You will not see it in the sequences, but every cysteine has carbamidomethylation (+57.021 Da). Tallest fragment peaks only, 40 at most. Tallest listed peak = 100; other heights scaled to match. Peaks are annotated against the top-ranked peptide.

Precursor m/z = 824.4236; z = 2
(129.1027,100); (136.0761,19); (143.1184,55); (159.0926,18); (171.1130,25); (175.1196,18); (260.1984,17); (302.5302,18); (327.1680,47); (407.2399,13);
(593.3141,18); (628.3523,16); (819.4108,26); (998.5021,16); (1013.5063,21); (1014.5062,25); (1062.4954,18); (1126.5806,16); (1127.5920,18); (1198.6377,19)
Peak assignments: y2 +LK = 260.1984 | y4 +WM[+15.9949] = 593.3141 | y6 +PE = 819.4108 | y8 +NE = 1062.4954 | b2 +GI = 171.1130 | y1-H2O = 129.1027 | y8-CH4SO = 998.5021 | b4-H2O = 327.1680 | a2 = 143.1184 | imm. W = 159.0926
First choice: GISSLKNEPEWM[+15.9949]LK - probable
Modifications: oxidation on M12; Chemical formula: C73H118N18O23S; Calculated monoisotopic mass: 1646.8338 Da; Error: -0.7 ppm; Backbone bonds with an ion: 5 of 13; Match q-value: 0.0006; Residues whose order the peaks leave open: G1-I2, S3-K6, N7-E8, P9-E10, W11-M12, L13-K14

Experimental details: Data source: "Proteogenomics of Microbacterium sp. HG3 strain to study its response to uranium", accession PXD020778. Sampled organism(s): Microbacterium sp. Recorded for this sample: strain: HG3. Protease: trypsin. Spectra were acquired on Q Exactive HF.